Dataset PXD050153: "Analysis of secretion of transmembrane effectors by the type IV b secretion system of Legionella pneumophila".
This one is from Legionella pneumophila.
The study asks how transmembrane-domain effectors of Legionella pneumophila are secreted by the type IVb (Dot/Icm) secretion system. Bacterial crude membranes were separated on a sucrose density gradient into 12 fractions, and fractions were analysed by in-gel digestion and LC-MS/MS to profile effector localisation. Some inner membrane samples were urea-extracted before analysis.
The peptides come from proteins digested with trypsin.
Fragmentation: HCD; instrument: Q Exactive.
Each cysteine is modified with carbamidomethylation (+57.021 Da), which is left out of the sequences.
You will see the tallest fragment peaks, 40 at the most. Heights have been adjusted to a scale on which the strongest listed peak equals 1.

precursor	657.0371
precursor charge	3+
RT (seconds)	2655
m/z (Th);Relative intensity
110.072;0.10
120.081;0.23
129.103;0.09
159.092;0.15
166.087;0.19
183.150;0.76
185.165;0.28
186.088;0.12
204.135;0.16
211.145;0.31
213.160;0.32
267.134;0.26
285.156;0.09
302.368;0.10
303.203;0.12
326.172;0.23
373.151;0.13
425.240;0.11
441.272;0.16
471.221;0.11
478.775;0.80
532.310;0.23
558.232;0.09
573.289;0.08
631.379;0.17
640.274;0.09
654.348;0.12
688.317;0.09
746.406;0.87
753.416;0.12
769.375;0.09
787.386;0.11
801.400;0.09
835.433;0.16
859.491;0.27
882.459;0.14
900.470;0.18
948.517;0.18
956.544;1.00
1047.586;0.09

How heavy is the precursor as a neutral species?
With 1.00728 as the proton mass, (m/z − 1.00728) × 3 = 1968.089 Da.

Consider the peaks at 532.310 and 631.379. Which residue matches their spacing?
Gap 99.069: valine (V), residue mass 99.068.

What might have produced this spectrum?
- VLIDVSDTGIPIDVTQVGK | confident, 99%

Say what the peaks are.
y2+	204.135
y3+	303.203
y5+	532.310
y6+	631.379
y7+	746.406
y8+	859.491
y9+	956.544
y9++	478.775
b2+	213.160
b4+	441.272
b9+	900.470
y1-H2O+	129.103
b9-H2O+	882.459
a2+	185.165
internal IP-CO	183.150
internal IP	211.145
internal QVG	285.156
internal PID	326.172
internal PIDV	425.240
internal PIDVTQ	654.348

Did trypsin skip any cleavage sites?
No, none.

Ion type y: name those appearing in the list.
y2, y3, y5, y6, y7, y8 and y9.

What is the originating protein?
Type IV pilus secretin PilQ (I8Y58_000459, A0AAN5KP38), residues 167 to 185; number of other genes with the same peptide: 4.

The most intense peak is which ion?
The peak at m/z 956.544 comes from y9+, that is, the last 9 residues (PIDVTQVGK), charge 1+.